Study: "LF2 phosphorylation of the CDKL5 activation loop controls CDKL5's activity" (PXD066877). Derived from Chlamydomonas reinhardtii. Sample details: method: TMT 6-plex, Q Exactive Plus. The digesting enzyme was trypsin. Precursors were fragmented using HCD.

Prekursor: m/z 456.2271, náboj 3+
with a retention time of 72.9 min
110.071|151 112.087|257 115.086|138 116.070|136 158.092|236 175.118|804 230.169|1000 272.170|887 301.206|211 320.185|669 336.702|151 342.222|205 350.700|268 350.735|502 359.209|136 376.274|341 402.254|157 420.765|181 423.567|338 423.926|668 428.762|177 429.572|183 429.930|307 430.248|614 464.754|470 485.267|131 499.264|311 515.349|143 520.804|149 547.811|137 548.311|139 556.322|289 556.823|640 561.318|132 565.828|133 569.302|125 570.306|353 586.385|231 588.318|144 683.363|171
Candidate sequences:
#1 (tmt)-EANRLDS(ph)PR | 99%
Elemental formula: C50[13C]4H93N17[15N]O21P
Calculated monoisotopic mass: 1365.6605 Da
Matched intensity: 47%
Source protein: UspA domain-containing protein (CHLRE_10g449700v5, A0A2K3DB40)
Residues: 618-626
Species: Chlamydomonas reinhardtii
Residues whose order the peaks leave open: N3-R4, L5-D6
Peak annotations: 175.118 y1 | 272.170 y2 | 359.209 b1 | 430.248 b2 | 350.700 b4^2 | 464.754 b6^2 | 158.092 y1-NH3 | 569.302 y5-H3PO4 | 683.363 b4-NH3 | 499.264 b7-H3PO4^2 | 402.254 a2 | 423.567 p-H3PO4^3 | 112.087 Imm-R-NH3 | 230.169 intact tag